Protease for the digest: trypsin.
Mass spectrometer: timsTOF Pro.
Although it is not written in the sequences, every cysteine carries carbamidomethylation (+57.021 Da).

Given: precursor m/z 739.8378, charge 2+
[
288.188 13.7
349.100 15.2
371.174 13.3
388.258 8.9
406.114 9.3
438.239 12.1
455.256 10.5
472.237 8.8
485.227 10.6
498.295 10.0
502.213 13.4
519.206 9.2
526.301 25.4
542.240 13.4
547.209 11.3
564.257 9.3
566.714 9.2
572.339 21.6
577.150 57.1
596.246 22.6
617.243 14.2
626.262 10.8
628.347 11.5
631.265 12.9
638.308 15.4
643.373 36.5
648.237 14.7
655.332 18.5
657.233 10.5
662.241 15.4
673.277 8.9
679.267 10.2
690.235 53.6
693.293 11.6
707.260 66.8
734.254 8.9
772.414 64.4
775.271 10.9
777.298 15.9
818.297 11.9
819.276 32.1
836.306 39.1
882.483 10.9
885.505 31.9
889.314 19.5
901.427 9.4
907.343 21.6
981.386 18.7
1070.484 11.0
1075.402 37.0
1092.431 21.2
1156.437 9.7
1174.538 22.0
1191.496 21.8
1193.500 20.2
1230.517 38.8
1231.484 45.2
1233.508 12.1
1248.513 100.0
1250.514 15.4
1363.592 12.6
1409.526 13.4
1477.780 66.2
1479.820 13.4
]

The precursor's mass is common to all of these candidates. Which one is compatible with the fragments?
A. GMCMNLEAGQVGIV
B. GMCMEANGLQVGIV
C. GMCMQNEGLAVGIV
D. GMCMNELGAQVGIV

A, peptide GMCMNLEAGQVGIV. The b and y ion matches total 12 for A, 5 for B, 5 for C and 8 for D.

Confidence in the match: 99%
Fragment matches: b12+ = 1248.513, b6+ = 707.260, y8+ = 772.414, b5-NH3+ = 577.150, b6-NH3+ = 690.235, b12-NH3+ = 1231.484, b7+ = 836.306, b12-H2O+ = 1230.517, b10-NH3+ = 1075.402, y7+ = 643.373, b7-NH3+ = 819.276, y9+ = 885.505, b11+ = 1191.496, y6+ = 572.339, b8+ = 907.343, b10+ = 1092.431, b3+ = 349.100, y3+ = 288.188, b7-H2O+ = 818.297, a6+ = 679.267, y5-NH3+ = 498.295, int(CMNL) = 519.206